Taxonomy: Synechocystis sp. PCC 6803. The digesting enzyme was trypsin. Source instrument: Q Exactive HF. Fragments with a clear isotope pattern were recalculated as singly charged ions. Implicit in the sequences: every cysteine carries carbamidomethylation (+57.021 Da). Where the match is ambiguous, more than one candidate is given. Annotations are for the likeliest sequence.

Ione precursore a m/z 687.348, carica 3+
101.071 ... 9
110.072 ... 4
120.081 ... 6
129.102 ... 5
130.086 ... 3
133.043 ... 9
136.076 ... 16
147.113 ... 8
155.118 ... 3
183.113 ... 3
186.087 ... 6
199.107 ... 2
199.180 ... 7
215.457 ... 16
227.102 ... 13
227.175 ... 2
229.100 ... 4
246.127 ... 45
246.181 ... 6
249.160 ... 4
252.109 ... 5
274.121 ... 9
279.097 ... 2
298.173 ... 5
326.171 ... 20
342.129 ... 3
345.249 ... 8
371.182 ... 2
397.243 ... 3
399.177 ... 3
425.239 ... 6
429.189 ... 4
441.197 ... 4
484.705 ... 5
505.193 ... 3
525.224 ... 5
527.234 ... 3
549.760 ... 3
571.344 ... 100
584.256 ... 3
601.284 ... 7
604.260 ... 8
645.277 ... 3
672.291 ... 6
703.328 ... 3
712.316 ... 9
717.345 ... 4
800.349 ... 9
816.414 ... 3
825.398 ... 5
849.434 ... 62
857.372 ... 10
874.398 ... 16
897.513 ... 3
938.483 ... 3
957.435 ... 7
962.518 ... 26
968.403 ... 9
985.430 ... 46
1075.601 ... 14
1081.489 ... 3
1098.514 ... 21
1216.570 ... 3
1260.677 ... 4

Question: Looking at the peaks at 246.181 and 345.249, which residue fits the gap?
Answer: Peak-to-peak difference 99.068; matches valine (V), residue mass 99.068.

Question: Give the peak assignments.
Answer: {"y1 +K": 147.11, "y2 +V": 246.18, "y3 +V": 345.25, "y5 +PE": 571.34, "y7 +YD": 849.43, "y8 +I": 962.52, "y9 +L": 1075.60, "y11 +GQ": 1260.68, "b2 +CL": 274.12, "b5 +GGH": 525.22, "b6 +F": 672.29, "b7 +Q": 800.35, "b8 +G": 857.37, "b8++": 429.19, "b9 +Q": 985.43, "b10 +L": 1098.51, "b10++": 549.76, "y1-H2O": 129.10, "y1-NH3": 130.09, "b9-NH3": 968.40, "b9-NH3++": 484.71, "b10-NH3": 1081.49, "a1": 133.04, "a2": 246.13, "a9": 957.44, "internal QG": 186.09, "internal PE-CO": 199.11, "internal LI-CO": 199.18, "internal PE": 227.10, "internal LI": 227.18, "internal GGH": 252.11, "internal YD": 279.10, "internal PEV": 326.17, "internal DPE": 342.13, "internal GGHF": 399.18, "internal PEVV": 425.24, "internal DPEV": 441.20, "internal YDPE": 505.19, "Imm-Q": 101.07, "Imm-H": 110.07, "Imm-F": 120.08, "Imm-Y": 136.08}

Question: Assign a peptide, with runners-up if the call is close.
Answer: CLGGHFQGQLIYDPEVVK (very high)

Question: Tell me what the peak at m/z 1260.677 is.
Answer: That's y11 at m/z 1260.677, in other words the last 11 residues (GQLIYDPEVVK), charge 1+.

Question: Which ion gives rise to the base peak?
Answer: The ion at m/z 571.344 is y5, corresponding to the last 5 residues (PEVVK), charge 1+.

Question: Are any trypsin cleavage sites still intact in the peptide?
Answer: Zero missed sites.